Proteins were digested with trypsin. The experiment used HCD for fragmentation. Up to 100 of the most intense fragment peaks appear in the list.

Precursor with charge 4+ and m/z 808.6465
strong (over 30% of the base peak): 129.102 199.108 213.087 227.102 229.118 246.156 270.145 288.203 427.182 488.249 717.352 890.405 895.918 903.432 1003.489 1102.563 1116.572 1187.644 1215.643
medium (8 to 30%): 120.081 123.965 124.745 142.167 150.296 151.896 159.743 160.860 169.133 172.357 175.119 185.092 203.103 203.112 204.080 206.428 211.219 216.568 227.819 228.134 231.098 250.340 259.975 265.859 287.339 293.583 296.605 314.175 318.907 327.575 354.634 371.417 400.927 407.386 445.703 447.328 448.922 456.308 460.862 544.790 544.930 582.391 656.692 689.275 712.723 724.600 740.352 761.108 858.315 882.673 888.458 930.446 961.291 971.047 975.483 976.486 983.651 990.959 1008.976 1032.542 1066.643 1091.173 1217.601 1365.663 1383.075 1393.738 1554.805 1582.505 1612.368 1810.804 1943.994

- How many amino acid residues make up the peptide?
  A total of 27 residues.

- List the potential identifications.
  LDNEFDRLIVPEPDVDFDAKWNELDAR
Conf.: confident

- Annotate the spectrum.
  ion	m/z
imm. F	120.081
y1	175.119
b2	229.118
y2	246.156
int. PDVD	427.182
b7(2+)	445.703
int. PDVDFD	689.275
y6	717.352
y12(2+)	740.352
b7	890.405
y15(2+)	895.918
y7	903.432
a8	975.483
b8	1003.489
y17(2+)	1008.976
y9	1102.563
b9	1116.572
a10	1187.644
b10	1215.643
y10	1217.601

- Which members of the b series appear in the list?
  b2, b7, b8, b9 and b10.

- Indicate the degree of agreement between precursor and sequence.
  Theory gives m/z 808.6453; the error is then +1.5 ppm.

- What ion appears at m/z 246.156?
  The ion y2 accounts for m/z 246.156: the last 2 residues (AR), charge 1+.

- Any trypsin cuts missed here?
  2 missed: after R7 and K20.